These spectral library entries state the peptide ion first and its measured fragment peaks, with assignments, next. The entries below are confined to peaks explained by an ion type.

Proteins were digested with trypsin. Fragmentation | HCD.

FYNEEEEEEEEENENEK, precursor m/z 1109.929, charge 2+
244.092 60 NE internal
283.145 100 a2
311.140 72 b2
390.205 44 y3
425.182 38 b3
554.225 37 b4
633.288 58 y5
891.359 49 y7
1020.422 53 y8
1149.447 59 y9
1278.495 77 y10
1407.558 47 y11
P(correct): 99%

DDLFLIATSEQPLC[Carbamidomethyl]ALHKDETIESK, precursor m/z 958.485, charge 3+
199.181 10 LI-CO internal
227.176 11 LI internal
229.119 9 DL internal
231.063 10 b2
233.166 14 LF-CO internal
234.146 19 y2
261.160 25 LF internal
316.150 12 a3
344.146 100 b3
363.190 15 y3
374.247 8 LFL internal
376.188 14 DLF internal
463.218 10 a4
476.270 7 y4
491.213 69 b4
576.305 14 a5
577.312 14 y5
604.300 42 b5
706.362 8 y6
717.383 6 b6
820.913 25 y14++
821.414 38 y14++ M+1
875.950 9 y15-H2O++
876.439 18 y15-NH3++
949.481 26 y8
992.992 16 y17++
993.502 25 y17++ M+1
1043.515 34 y18++
1070.521 14 y19-NH3++
1079.042 46 y19++
1086.540 26 y9
1126.558 9 y20-H2O++
1135.586 31 y20++
1192.121 7 y21++
1199.629 7 y10
1270.668 9 y11
1430.714 8 y12
1640.860 40 y14
P(correct): 99%

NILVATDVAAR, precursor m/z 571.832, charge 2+
175.119 29 y1
200.140 100 a2
228.135 44 b2
341.221 24 b3
416.264 13 y4
632.335 11 y6
703.376 50 y7
802.443 56 y8
915.527 59 y9
P(correct): 99%